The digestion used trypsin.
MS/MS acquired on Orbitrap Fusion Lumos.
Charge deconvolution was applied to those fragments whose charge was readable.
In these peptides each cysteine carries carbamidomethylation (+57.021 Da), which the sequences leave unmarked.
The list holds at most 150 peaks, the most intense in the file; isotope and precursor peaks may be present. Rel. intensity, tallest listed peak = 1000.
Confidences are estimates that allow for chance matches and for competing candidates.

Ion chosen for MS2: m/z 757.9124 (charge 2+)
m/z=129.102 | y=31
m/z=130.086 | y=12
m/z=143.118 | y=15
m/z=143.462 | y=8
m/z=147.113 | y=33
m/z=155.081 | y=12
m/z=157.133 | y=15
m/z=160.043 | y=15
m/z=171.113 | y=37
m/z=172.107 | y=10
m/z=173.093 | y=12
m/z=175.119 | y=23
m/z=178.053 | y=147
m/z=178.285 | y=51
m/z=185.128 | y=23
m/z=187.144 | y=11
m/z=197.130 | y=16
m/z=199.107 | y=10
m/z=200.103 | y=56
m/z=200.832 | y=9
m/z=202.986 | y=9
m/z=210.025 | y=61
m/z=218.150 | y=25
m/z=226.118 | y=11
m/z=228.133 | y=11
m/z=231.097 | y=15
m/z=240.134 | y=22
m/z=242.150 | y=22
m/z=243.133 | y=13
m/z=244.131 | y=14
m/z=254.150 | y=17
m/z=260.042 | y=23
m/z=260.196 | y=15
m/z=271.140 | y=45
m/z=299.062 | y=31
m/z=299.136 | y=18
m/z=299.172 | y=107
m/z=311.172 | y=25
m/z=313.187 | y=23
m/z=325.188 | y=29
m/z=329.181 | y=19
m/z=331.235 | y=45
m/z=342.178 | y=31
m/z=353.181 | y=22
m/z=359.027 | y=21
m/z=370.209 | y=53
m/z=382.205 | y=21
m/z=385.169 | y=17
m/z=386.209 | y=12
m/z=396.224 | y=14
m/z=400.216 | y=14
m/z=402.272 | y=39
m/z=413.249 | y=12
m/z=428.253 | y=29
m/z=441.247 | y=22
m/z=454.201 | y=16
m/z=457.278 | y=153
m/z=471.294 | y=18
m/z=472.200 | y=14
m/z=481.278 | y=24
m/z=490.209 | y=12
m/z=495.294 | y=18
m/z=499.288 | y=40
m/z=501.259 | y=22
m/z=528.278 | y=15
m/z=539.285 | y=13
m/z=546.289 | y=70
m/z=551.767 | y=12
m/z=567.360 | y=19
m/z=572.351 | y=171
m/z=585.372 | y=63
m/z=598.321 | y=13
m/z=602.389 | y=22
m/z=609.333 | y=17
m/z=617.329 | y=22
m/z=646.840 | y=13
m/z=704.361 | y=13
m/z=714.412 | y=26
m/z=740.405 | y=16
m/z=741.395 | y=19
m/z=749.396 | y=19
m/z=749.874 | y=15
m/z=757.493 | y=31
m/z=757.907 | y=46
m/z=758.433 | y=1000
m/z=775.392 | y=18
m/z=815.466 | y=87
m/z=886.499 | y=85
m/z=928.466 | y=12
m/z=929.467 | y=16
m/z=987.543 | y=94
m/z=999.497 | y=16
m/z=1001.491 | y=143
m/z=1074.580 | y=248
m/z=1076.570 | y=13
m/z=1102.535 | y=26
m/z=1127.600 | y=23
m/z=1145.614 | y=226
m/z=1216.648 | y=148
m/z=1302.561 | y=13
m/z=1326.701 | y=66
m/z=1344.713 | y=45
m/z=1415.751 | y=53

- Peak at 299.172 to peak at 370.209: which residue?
  They sit 71.037 apart, and that matches alanine (A) (residue mass 71.037).

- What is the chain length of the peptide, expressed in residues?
  Peptide length = 16 residues.

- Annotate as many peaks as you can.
  147.11 (y1+ +K), 218.15 (y2+ +A), 457.28 (y5+ +PAA), 585.37 (y6+ +K), 714.41 (y7+ +E), 815.47 (y8+ +T), 886.50 (y9+ +A), 987.54 (y10+ +T), 1074.58 (y11+ +S), 1145.61 (y12+ +A), 1216.65 (y13+ +A), 1344.71 (y14+ +Q), 1415.75 (y15+ +A), 171.11 (b2+ +VA), 299.17 (b3+ +Q), 370.21 (b4+ +A), 441.25 (b5+ +A), 528.28 (b6+ +S), 129.10 (y1-H2O+), 130.09 (y1-NH3+), 1127.60 (y12-H2O+), 1326.70 (y14-H2O+), 353.18 (b4-NH3+), 143.12 (a2+), 413.25 (a5+), 749.40 (p-NH3++), 155.08 (int(TA-H2O)), 172.11 (int(AQ-CO)), 173.09 (int(TA)), 200.10 (int(AQ)), 231.10 (int(TE)), 240.13 (int(PAA)), 271.14 (int(AQA)), 311.17 (int(PAAA)), 342.18 (int(AQAA))

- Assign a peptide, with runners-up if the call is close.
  {"VAQAASTATEKPAAAK": "near certain, 99%"}

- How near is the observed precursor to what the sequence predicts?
  By calculation the m/z is 757.9123, which means an error of +0.1 ppm.

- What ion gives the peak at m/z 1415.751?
  m/z 1415.751 is due to y15+, that is, the last 15 residues (AQAASTATEKPAAAK), charge 1+.

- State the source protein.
  Histone H1.1 (H1-1, P43275), residues 7 to 22.

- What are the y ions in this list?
  y1, y2, y5, y6, y7, y8, y9, y10, y11, y12, y13, y14 and y15.